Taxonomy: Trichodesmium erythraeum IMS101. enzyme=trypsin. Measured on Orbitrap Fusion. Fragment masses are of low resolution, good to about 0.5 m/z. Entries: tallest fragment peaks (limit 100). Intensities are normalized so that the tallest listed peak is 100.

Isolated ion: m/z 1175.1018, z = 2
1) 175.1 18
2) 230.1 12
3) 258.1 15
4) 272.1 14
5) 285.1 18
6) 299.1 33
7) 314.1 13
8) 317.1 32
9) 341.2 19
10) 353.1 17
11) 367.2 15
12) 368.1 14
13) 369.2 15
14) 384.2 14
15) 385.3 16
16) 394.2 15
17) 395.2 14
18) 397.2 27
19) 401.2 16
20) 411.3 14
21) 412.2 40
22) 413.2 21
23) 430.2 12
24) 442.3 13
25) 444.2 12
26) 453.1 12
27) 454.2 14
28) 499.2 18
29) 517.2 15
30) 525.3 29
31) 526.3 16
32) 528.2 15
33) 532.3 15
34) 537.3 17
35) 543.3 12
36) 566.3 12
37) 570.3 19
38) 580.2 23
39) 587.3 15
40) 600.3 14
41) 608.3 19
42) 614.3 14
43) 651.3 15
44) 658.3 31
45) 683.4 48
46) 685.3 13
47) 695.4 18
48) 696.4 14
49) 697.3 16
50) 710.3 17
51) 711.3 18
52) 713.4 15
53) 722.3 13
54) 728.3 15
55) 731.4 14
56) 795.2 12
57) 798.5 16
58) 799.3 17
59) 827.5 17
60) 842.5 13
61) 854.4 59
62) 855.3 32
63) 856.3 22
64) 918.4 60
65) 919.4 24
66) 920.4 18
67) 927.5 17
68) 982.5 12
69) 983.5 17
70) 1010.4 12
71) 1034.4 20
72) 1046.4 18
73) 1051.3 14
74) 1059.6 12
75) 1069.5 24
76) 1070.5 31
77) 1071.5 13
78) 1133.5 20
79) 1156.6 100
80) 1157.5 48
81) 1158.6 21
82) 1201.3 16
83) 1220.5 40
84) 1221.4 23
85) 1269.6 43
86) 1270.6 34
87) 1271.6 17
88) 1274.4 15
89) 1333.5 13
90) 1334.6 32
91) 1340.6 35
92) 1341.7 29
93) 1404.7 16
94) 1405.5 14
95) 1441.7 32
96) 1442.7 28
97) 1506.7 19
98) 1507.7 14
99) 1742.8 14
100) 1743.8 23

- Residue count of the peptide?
  23 amino acid residues.

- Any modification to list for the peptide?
  Yes, it bears oxidation on M22.

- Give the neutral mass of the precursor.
  The neutral mass is 2348.189 Da, from (m/z − 1.00728) × 2.

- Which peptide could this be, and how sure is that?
  SAASILTSLTALSSQPVAAEEM(+15.99)R, almost certain, 99%

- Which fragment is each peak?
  {"175.1": "y1+", "580.2": "y4+", "651.3": "y5+", "722.3": "y6+", "918.4": "y8+", "1046.4": "y9+", "1133.5": "y10+", "1220.5": "y11+", "1333.5": "y12+", "1404.7": "y13+", "230.1": "b3+", "317.1": "b4+", "430.2": "b5+", "543.3": "b6+", "731.4": "b8+", "299.1": "b4-H2O+", "412.2": "b5-H2O+", "525.3": "b6-H2O+", "713.4": "b8-H2O+", "927.5": "b10-H2O+", "919.4": "y8+ isotope", "1221.4": "y11+ isotope", "1405.5": "y13+ isotope"}